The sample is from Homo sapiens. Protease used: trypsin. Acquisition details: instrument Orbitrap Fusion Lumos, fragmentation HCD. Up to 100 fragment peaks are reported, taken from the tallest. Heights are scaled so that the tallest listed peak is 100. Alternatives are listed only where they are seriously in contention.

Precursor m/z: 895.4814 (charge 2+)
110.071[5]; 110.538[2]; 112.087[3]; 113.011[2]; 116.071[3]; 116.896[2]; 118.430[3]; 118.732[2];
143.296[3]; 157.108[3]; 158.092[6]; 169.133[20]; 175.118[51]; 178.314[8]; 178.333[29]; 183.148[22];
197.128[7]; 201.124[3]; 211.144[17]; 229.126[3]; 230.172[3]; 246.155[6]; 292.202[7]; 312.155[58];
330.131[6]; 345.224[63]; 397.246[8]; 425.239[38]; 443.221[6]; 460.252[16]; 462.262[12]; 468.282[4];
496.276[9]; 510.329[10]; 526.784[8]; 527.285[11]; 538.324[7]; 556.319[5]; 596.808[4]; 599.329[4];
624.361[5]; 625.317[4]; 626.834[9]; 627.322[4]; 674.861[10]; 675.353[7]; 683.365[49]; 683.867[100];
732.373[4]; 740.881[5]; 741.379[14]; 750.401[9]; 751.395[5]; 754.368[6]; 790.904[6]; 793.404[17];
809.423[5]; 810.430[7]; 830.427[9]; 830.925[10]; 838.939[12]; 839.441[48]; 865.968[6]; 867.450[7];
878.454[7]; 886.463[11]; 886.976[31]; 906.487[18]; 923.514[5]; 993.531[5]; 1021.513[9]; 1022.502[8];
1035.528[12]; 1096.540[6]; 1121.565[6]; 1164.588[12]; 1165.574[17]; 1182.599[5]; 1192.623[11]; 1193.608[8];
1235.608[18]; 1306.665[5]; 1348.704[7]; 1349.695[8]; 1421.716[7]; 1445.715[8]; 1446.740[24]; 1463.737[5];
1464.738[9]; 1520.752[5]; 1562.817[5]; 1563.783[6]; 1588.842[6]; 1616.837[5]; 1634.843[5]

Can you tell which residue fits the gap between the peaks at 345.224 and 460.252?
With a residue mass of 115.027, aspartate (D) matches the gap of 115.028.

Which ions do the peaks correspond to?
175.118	y1 +R
246.155	y2 +A
345.224	y3 +V
460.252	y4 +D
810.430	y7 +GHR
923.514	y8 +L
462.262	y8(2+)
526.784	y9(2+) +E
683.365	y12(2+) +LAE
740.881	y13(2+) +D
838.939	y15(2+) +PV
211.144	b2 +LP
425.239	b4 +VD
538.324	b5 +L
867.450	b8 +AEE
1445.715	b13
157.108	y1-18
158.092	y1-17
229.126	y2-17
443.221	y4-17
599.329	y5-17
793.404	y7-17
906.487	y8-17
1035.528	y9-17
1164.588	y10-17
1235.608	y11-17
1348.704	y12-17
674.861	y12-17(2+)
1463.737	y13-17
732.373	y13-17(2+)
830.427	y15-17(2+)
292.202	b3-18
183.148	a2
397.246	a4
510.329	a5
886.463	parent-18(2+)
886.976	parent-17(2+)
169.133	internal PV-28
197.128	internal PV
312.155	internal PVD
330.131	internal AEE
496.276	internal PVDLA
625.317	internal PVDLAE
110.071	imm(H)
112.087	imm(R-17)
830.925	y15-17(2+) 13C
1464.738	y13-17 13C

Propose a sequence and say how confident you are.
LPVDLAEELGHRDVAR (prob. 99%)

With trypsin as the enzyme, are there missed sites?
1, after R12.